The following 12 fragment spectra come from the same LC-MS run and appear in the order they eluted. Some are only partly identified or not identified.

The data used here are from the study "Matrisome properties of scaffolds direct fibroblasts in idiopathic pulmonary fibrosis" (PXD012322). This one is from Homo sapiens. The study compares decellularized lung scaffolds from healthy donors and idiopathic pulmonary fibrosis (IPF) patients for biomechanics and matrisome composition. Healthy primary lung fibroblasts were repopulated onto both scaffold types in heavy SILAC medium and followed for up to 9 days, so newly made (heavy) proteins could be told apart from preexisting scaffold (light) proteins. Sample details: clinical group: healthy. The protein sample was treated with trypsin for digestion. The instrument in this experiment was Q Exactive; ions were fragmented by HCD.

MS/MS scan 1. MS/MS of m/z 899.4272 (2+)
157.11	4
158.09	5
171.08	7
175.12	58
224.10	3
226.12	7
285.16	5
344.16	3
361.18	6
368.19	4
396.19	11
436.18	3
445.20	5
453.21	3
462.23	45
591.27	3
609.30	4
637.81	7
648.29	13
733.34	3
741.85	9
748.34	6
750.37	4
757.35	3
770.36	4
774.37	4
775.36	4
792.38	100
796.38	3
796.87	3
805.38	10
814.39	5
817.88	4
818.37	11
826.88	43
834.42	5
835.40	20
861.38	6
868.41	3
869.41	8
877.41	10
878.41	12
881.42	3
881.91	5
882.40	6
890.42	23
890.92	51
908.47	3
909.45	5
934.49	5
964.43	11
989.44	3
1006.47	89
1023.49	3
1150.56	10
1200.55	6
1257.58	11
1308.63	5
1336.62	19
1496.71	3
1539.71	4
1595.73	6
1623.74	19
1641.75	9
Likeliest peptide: no peptide assigned

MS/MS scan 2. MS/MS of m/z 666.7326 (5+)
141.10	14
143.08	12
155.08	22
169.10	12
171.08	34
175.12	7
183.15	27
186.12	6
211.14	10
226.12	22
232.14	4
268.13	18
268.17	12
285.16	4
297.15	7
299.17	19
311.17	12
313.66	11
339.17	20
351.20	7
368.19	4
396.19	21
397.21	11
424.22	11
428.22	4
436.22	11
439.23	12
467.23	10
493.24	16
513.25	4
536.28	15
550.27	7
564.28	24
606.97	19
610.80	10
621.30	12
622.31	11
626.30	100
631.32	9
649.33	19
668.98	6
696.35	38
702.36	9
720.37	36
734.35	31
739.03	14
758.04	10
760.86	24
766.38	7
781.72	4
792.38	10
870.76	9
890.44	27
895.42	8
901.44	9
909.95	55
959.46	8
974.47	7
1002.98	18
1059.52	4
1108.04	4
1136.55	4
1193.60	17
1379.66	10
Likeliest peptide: VGPP(+15.99)GPAGAP(+15.99)GPAGPLGEP(+15.99)GKEGPP(+15.99)GLRGDP(+15.99)GSHGR, leaning, 70%
Annotated peaks: 626.30: y6, 909.95: y18++, 696.35: y14++, 720.37: b9, 171.08: int. P(+15.99)G, 183.15: int. PL-CO, 890.44: b11, 760.86: y15++, 226.12: int. GPA, 155.08: int. GP, 396.19: int. P(+15.99)GPAG, 339.17: int. P(+15.99)GPA, 299.17: int. P(+15.99)GK, 649.33: b8, 606.97: y18+++, 268.13: int. GPP(+15.99), 1002.98: y20++, 739.03: y22+++, 141.10: int. PA-CO, 143.08: int. P(+15.99)G-CO, 169.10: int. PA, 268.17: int. GPL, 436.22: int. PP(+15.99)GPA, 397.21: int. PLGE, 424.22: b5, 313.66: y6++, 758.04: y23+++, 467.23: int. P(+15.99)GPAGA, 211.14: int. PL, 702.36: b9-H2O, 901.44: y18-NH3++, 870.76: y27+++, 631.32: b8-H2O, 175.12: y1, 974.47: y19++, 297.15: int. PAGA, 186.12: int. GK, 668.98: y20+++, 1059.52: y21++, 1108.04: y22++, 428.22: int. EP(+15.99)GK, 1136.55: y23++, 781.72: y24+++, 232.14: y2, 513.25: y5

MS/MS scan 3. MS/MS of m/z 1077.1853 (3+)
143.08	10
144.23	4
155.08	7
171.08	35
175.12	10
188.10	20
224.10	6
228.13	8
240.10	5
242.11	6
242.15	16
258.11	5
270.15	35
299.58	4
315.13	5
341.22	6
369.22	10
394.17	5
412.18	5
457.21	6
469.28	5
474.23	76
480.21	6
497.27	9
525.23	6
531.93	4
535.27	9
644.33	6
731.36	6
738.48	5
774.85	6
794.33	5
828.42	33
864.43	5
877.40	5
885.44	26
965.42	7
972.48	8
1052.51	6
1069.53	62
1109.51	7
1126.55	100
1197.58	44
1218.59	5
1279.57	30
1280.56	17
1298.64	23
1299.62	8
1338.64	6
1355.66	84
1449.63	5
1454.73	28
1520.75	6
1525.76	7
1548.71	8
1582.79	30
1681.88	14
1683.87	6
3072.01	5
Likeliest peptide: GP(+15.99)SGPP(+15.99)GPDGNKGEP(+15.99)GVVGAVGTAGPSGPSGLP(+15.99)GER, leaning, 65%
Annotated peaks: 1126.55: y12, 1355.66: y15, 474.23: y4, 1069.53: y11, 1197.58: y13, 270.15: int. P(+15.99)GV, 171.08: b2, 828.42: y8, 1279.57: b14, 1582.79: y18, 1454.73: y16, 885.44: y9, 1298.64: y14, 1681.88: y19, 369.22: int. P(+15.99)GVV, 175.12: y1, 143.08: a2, 535.27: y11++, 497.27: int. P(+15.99)GVVGA, 1548.71: b17, 972.48: y10, 228.13: int. VGA, 1109.51: y12-NH3, 1525.76: y17, 155.08: int. GP, 774.85: b17++, 242.11: int. SGP, 731.36: y7, 224.10: int. SGP-H2O, 644.33: y6, 1052.51: b24++, 480.21: int. PP(+15.99)GPD, 457.21: y4-NH3, 525.23: b6, 1338.64: y15-NH3, 1218.59: y27++, 394.17: b5-H2O, 258.11: b3, 794.33: b9, 412.18: b5, 315.13: b4, 1449.63: b16, 240.10: b3-H2O

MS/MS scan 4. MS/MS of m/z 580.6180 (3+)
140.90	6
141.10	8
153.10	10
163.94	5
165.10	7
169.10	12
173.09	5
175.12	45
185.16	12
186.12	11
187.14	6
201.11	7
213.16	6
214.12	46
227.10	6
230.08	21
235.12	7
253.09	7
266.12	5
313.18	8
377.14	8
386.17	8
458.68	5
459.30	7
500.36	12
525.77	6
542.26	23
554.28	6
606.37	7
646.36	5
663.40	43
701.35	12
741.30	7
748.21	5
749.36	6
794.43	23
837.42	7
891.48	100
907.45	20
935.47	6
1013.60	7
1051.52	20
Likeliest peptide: (+57.02)-VGVNDFC(+57.02)PMGFGVKR, leaning, 75%
Annotated peaks: 891.48: y8, 214.12: b2, 175.12: y1, 663.40: y6, 542.26: b5, 794.43: y7, 230.08: int. ND, 1051.52: y9, 186.12: a2, 313.18: b3, 377.14: int. NDF, 459.30: y4, 606.37: y5, 646.36: y6-NH3

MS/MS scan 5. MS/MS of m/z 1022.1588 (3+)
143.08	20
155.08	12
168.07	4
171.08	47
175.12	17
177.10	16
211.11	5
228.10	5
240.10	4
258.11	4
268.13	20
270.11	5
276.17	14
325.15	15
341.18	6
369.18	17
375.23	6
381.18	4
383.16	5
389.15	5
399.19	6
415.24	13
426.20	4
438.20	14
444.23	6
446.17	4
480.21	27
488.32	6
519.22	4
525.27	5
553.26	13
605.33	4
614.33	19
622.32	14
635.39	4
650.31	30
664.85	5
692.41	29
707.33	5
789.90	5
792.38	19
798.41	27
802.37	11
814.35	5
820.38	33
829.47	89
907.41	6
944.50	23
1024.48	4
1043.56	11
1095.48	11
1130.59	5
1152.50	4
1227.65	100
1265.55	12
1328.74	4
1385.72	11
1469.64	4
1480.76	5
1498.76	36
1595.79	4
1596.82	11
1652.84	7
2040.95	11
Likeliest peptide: GFP(+15.99)GPP(+15.99)GPDGLPGSM(+15.99)GPP(+15.99)GTPSVDHGFLVTR, doubtful, 35%; or GFP(+15.99)GP(+15.99)PGPDGLP(+15.99)GSMGPP(+15.99)GTPSVDHGFLVTR, doubtful, 25%
Annotated peaks for the first candidate: 1227.65: y11, 829.47: y7, 171.08: int. P(+15.99)G, 1498.76: y14, 692.41: y6, 798.41: y15++, 480.21: int. PP(+15.99)GPD, 944.50: y8, 143.08: int. P(+15.99)G-CO, 268.13: int. P(+15.99)GP, 614.33: y11++, 175.12: y1, 369.18: int. PP(+15.99)GT, 177.10: a2, 325.15: int. GPP(+15.99)G, 438.20: int. P(+15.99)GPP(+15.99)G, 276.17: y2, 415.24: y7++, 553.26: int. P(+15.99)GPDGL, 155.08: int. GP, 1385.72: y13, 1043.56: y9, 1652.84: y16, 399.19: int. PSVD, 375.23: y3, 488.32: y4, 383.16: int. P(+15.99)GPD, 270.11: int. GPD, 1130.59: y10, 1480.76: y14-H2O, 211.11: int. PP(+15.99), 389.15: int. PGSM(+15.99), 789.90: y15-NH3++, 664.85: y12++, 446.17: int. PGSM(+15.99)G, 381.18: int. P(+15.99)GPP(+15.99), 1469.64: b16, 635.39: y5, 1024.48: b11, 605.33: y11-H2O++

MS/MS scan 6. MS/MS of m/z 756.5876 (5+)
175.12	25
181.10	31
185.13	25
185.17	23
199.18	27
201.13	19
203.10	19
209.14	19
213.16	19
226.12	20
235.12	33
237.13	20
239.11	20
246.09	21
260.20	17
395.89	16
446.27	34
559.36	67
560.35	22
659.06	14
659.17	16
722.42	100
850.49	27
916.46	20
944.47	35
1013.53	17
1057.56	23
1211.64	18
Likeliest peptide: MPHVQYIHTEASESLC(+57.02)GLKLEVNKYQYLLTGR at M+1, tentative, 45%; or MPHVQYIHTEASESLC(+57.02)GLKLEVN(+0.98)KYQYLLTGR, doubtful, 10%
Annotated peaks for the first candidate: 722.42: y6, 559.36: y5, 446.27: y4, 850.49: y7, 175.12: y1, 1013.53: y8

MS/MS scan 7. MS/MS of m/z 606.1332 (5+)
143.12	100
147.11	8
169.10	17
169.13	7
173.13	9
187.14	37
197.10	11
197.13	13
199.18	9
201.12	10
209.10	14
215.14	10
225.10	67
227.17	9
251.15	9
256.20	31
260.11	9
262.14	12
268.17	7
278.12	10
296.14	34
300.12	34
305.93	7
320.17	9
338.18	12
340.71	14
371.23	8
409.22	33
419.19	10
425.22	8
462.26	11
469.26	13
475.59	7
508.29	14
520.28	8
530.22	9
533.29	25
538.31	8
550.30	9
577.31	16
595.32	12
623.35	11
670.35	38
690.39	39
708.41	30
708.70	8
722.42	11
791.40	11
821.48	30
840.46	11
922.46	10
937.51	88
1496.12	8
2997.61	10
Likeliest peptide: (+57.02)-LLSHSLLVTLASHLPSDFTPAVHASLDK, tentative, 40%
Annotated peaks: 143.12: a1, 937.51: y9, 225.10: int. SH, 690.39: b6-H2O, 670.35: y6, 187.14: int. TL-CO, 300.12: int. PSD, 296.14: int. ASH, 409.22: int. LASH, 256.20: a2, 821.48: b7, 708.41: b6, 533.29: y5, 169.10: int. PA, 577.31: b5-H2O, 209.10: int. HA, 508.29: b4, 469.26: y9++, 197.13: int. TL-H2O, 262.14: y2, 338.18: int. LSH, 595.32: b5, 462.26: y4, 840.46: y8, 197.10: int. SH-CO, 215.14: int. TL, 278.12: int. ASH-H2O, 201.12: int. LS, 251.15: int. HL, 173.13: int. LS-CO, 320.17: int. LSH-H2O, 227.17: int. LL, 199.18: int. LL-CO, 425.22: int. LSHS, 371.23: b3, 147.11: y1, 268.17: int. PAV

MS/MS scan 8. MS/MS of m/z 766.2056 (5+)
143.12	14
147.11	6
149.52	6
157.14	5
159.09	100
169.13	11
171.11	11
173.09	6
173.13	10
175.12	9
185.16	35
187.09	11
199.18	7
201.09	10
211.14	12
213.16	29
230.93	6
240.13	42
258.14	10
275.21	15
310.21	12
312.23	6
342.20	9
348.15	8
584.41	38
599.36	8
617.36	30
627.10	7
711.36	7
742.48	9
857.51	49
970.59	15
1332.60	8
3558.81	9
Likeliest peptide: VIEKFPAPVHIC(+57.02)VSWESSSGIAEFWIN(+0.98)GTPLVKK, fairly confident, 90%
Annotated peaks: 159.09: imm(W), 857.51: y8, 240.13: int. EK-H2O, 584.41: y5, 185.16: a2, 617.36: b5, 213.16: b2, 970.59: y9, 275.21: y2, 143.12: int. GI-CO, 211.14: int. PL, 310.21: int. PLV, 171.11: int. GI, 201.09: int. AE, 258.14: int. EK, 742.48: y7, 342.20: b3, 599.36: b5-H2O, 348.15: int. AEF, 147.11: y1, 173.09: int. AE-CO

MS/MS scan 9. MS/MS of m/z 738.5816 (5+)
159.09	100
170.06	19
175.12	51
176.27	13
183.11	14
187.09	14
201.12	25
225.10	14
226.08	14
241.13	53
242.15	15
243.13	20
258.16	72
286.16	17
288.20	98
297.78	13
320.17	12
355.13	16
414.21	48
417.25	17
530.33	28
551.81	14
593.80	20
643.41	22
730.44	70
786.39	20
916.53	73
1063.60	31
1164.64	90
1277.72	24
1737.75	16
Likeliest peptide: WVQLEENLGEN(+0.98)GAWGRPHLSHLTFWSLLELR, tentative, 60%; or WVQLEENLGENGAWGRPHLSHLTFWSLLELR at M+1, doubtful, 15%; or WVQLEEN(+0.98)LGENGAWGRPHLSHLTFWSLLELR, doubtful, 10%
Annotated peaks for the first candidate: 159.09: imm(W), 288.20: y2, 1164.64: y9, 916.53: y7, 258.16: a2, 730.44: y6, 175.12: y1, 414.21: b3, 1063.60: y8, 530.33: y4, 201.12: int. LS, 1277.72: y10, 643.41: y5, 243.13: int. LE, 286.16: b2, 417.25: y3, 242.15: int. QL, 183.11: int. LS-H2O

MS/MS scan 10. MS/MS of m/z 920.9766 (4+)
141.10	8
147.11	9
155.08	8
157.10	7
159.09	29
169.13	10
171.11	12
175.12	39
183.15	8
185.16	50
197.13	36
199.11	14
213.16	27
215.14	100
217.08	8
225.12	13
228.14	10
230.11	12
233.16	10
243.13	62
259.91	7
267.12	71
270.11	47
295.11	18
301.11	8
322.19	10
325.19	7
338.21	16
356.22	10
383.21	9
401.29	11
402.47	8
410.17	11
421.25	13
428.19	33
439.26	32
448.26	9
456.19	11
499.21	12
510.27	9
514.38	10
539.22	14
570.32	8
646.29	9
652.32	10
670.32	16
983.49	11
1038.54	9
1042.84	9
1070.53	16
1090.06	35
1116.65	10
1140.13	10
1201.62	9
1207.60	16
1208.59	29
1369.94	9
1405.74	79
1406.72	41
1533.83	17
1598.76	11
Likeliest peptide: ELLTQPGDWTLFVPTNDAFKGMTSEEKEILIR at M+2, fairly confident, 90%
Annotated peaks: 215.14: a2, 1405.74: y12, 243.13: b2, 270.11: int. PGD, 175.12: y1, 1090.06: y19++, 439.26: b4-H2O, 159.09: imm(W), 1533.83: y13, 338.21: b3-H2O, 670.32: int. PGDWTL, 225.12: b2-H2O, 499.21: int. PTNDA, 456.19: int. PGDW, 401.29: y3, 514.38: y4, 356.22: b3, 646.29: int. PTNDAF, 301.11: int. NDA

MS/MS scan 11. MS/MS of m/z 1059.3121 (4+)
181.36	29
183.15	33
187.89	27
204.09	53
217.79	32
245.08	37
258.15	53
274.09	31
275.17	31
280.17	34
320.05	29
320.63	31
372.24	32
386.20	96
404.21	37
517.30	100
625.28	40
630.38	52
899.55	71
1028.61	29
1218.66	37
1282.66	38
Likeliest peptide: AKN(+0.98)AGVTIQDTLNTLDGLLHLMDQPLSVDEEGLVLLEQK at M+2, doubtful, 20%; or AKNAGVTIQDTLNTLDGLLHLMDQPLSVDEEGLVLLEQK at M+3, doubtful, 15%; or AKNAGVTIQDTLN(+0.98)TLDGLLHLMDQPLSVDEEGLVLLEQK at M+2, doubtful, 15%
Annotated peaks for the first candidate: 517.30: y4, 386.20: b4, 899.55: y8, 258.15: y2-NH3, 630.38: y5, 1282.66: b24++, 404.21: y3, 245.08: int. DE, 275.17: y2, 1028.61: y9

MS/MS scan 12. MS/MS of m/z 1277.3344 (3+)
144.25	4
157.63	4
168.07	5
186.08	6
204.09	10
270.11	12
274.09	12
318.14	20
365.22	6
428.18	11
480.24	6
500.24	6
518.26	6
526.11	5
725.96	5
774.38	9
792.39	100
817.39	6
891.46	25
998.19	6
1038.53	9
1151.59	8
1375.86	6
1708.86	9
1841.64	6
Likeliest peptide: FSTFLSLLEAADLKELLTQPGDWTLFVPTNDAFK at M+2, tentative, 60%
Annotated peaks: 792.39: y7, 891.46: y8, 318.14: b3-H2O, 1038.53: b9, 774.38: y7-H2O, 1151.59: y10, 365.22: y3, 480.24: y4